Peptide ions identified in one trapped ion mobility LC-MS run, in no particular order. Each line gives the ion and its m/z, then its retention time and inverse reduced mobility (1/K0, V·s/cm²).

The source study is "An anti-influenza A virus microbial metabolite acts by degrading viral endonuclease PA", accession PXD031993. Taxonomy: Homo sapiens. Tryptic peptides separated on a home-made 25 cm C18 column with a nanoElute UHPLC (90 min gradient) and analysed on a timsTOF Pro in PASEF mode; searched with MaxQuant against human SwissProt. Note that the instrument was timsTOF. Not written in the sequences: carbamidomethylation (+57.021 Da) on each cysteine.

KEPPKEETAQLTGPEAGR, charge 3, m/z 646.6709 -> 1/K0 0.889, RT 12.0 min
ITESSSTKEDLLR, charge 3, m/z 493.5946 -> 1/K0 0.783, RT 19.3 min
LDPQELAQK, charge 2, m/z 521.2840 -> 1/K0 0.844, RT 25.8 min
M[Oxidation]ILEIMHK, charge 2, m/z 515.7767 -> 1/K0 0.855, RT 31.0 min
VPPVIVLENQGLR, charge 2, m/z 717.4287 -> 1/K0 1.029, RT 60.4 min
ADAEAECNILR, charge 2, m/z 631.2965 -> 1/K0 0.935, RT 26.8 min
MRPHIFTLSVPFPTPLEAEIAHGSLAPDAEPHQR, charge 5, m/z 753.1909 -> 1/K0 1.081, RT 76.4 min
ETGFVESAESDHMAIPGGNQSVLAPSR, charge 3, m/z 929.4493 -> 1/K0 1.022, RT 53.9 min
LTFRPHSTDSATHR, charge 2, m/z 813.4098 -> 1/K0 1.071, RT 8.6 min
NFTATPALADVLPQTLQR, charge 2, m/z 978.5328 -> 1/K0 1.163, RT 76.6 min
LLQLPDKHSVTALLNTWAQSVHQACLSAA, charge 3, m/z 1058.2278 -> 1/K0 1.121, RT 84.9 min
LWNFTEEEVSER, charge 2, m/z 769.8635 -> 1/K0 1.034, RT 54.6 min
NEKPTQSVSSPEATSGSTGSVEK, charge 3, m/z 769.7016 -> 1/K0 0.922, RT 11.7 min
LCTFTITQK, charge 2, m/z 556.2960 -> 1/K0 0.893, RT 35.8 min
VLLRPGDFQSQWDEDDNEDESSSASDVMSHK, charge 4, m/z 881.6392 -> 1/K0 1.030, RT 52.0 min
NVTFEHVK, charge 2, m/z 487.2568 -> 1/K0 0.842, RT 13.7 min
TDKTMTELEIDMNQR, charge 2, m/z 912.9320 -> 1/K0 1.148, RT 41.8 min
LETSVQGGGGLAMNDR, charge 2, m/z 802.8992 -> 1/K0 1.048, RT 30.6 min
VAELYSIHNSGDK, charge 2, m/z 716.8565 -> 1/K0 1.022, RT 21.8 min
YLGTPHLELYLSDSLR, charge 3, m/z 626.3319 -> 1/K0 0.874, RT 68.8 min
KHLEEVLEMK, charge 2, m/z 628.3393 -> 1/K0 0.977, RT 24.3 min
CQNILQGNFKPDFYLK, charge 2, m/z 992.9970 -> 1/K0 1.182, RT 63.2 min
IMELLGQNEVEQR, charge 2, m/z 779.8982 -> 1/K0 1.044, RT 48.1 min
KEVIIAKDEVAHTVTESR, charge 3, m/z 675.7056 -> 1/K0 0.942, RT 21.7 min
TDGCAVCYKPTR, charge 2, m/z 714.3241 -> 1/K0 0.998, RT 11.8 min
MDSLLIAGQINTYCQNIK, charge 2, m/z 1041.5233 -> 1/K0 1.242, RT 67.0 min
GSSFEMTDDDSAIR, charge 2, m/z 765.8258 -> 1/K0 1.005, RT 35.3 min
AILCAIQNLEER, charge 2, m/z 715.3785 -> 1/K0 1.046, RT 57.6 min
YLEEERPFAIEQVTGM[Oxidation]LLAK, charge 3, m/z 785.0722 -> 1/K0 0.936, RT 74.0 min
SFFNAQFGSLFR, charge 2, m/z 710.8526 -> 1/K0 0.990, RT 81.1 min
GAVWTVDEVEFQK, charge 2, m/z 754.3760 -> 1/K0 1.031, RT 58.2 min
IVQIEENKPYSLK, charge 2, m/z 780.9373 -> 1/K0 1.065, RT 31.5 min
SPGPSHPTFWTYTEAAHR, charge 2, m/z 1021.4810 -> 1/K0 1.198, RT 38.3 min
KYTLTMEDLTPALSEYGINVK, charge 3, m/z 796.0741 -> 1/K0 0.936, RT 76.4 min
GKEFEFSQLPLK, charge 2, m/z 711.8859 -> 1/K0 1.033, RT 52.1 min
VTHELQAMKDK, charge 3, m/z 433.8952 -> 1/K0 0.759, RT 8.1 min
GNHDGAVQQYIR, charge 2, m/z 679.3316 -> 1/K0 0.964, RT 18.9 min
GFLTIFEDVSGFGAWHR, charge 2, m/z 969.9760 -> 1/K0 1.197, RT 88.4 min
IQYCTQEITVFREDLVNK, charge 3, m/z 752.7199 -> 1/K0 0.972, RT 60.5 min
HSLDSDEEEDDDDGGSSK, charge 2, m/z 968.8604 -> 1/K0 1.114, RT 7.5 min
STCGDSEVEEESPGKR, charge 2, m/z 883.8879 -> 1/K0 1.091, RT 8.3 min
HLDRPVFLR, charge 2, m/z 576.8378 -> 1/K0 0.922, RT 27.8 min
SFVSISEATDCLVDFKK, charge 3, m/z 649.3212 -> 1/K0 0.886, RT 67.3 min
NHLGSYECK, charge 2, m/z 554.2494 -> 1/K0 0.891, RT 7.8 min
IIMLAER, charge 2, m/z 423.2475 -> 1/K0 0.809, RT 38.6 min
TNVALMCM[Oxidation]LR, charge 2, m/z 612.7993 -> 1/K0 0.920, RT 42.6 min
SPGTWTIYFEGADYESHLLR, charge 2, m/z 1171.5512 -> 1/K0 1.314, RT 77.3 min
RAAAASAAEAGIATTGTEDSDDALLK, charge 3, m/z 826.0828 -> 1/K0 1.110, RT 40.2 min
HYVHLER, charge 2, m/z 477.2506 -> 1/K0 0.860, RT 7.7 min
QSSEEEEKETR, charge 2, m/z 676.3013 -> 1/K0 0.965, RT 6.2 min